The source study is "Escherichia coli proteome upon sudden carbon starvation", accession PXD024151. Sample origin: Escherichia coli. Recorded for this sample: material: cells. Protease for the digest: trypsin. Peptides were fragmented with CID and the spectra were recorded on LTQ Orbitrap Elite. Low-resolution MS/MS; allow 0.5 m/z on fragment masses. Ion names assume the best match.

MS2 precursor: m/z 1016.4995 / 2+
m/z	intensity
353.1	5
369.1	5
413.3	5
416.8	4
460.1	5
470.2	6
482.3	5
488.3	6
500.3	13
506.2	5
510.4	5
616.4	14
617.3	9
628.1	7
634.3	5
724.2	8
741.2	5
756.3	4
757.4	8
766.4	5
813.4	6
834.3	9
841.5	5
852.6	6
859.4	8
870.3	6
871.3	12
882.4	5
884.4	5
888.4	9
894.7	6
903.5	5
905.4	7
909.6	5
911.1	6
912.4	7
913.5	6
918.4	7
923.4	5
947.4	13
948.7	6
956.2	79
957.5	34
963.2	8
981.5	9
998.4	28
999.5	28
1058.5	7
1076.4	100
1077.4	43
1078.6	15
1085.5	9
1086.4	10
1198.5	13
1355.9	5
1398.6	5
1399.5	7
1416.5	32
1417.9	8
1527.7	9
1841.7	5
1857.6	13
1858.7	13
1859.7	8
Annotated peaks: 460.1: b5, 506.2: y4, 616.4: b6, 634.3: y5, 813.4: a8, 834.3: y7, 841.5: b8, 923.4: y16++, 947.4: y8, 956.2: b9, 1058.5: y9-H2O, 1076.4: y9, 1077.4: y9 13C, 1085.5: b10, 1198.5: b11, 1399.5: y12-NH3, 1416.5: y12, 1857.6: b17, 1858.7: b17 13C
Candidate peptides:
* GETATRPQDEITVQMAER: 99%
PTMs: none
Molecular formula: C82H138N26O32S
Calculated monoisotopic mass: 2030.9691 Da
Precursor error: +7.5 ppm
Matched intensity: 50%
Cleavages seen: 10 of 17
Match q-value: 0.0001
Source protein: Exoribonuclease 2 (rnb, Q8X7D6)
Precursor neutral mass: 2030.984 Da
Residues the ladder does not order: G1-E2, T3-T5, P7-Q8, T12-V13, M15-E17